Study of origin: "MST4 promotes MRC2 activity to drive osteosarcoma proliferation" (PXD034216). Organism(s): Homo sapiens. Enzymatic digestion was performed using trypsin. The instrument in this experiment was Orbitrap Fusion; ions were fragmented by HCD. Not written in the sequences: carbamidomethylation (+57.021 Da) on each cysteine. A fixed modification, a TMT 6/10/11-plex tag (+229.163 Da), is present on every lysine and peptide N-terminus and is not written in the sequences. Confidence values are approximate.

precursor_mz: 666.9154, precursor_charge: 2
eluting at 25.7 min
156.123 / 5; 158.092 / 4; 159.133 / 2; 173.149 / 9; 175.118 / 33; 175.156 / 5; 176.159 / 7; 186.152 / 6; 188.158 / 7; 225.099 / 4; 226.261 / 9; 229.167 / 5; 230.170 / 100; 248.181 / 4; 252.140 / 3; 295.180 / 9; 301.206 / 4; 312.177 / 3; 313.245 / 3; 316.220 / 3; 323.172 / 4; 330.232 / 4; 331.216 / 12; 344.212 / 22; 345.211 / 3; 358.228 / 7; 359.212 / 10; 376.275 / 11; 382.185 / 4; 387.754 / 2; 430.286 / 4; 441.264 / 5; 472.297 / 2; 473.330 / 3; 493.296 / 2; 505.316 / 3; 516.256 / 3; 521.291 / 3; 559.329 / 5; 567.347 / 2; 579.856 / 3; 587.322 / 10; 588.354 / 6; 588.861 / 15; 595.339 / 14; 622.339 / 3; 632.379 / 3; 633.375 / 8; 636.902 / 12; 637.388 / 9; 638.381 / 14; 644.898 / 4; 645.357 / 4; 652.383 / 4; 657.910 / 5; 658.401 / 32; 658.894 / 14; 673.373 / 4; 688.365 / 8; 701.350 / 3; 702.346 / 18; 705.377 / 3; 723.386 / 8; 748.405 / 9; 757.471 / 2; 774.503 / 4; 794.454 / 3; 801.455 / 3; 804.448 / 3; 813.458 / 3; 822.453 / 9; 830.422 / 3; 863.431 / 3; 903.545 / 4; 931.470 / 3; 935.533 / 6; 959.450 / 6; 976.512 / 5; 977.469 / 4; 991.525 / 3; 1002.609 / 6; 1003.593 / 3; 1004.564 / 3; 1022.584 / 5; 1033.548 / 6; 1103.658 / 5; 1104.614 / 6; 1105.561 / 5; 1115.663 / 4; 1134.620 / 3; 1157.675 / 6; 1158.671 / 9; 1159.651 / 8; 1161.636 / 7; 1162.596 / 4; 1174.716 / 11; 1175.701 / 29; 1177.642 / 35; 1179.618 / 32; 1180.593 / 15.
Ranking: {"TVEEIKR": "95%"}
Calculated monoisotopic mass: 1331.8178 Da | Precursor mass error: -1.2 ppm | Intensity explained: 28% | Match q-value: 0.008 | Measured neutral mass: 1331.816 Da
Fragment assignments:
158.09 → y1-NH3
175.12 → y1
230.17 → intact tag
331.22 → b1
387.75 → y4 2+
430.29 → b2
493.30 → y6-NH3 2+
559.33 → b3
579.86 → b6 2+
657.91 → precursor-H2O 2+
658.40 → precursor-NH3 2+
688.37 → b4
757.47 → y4-NH3
774.50 → y4
801.46 → b5
903.55 → y5
1002.61 → y6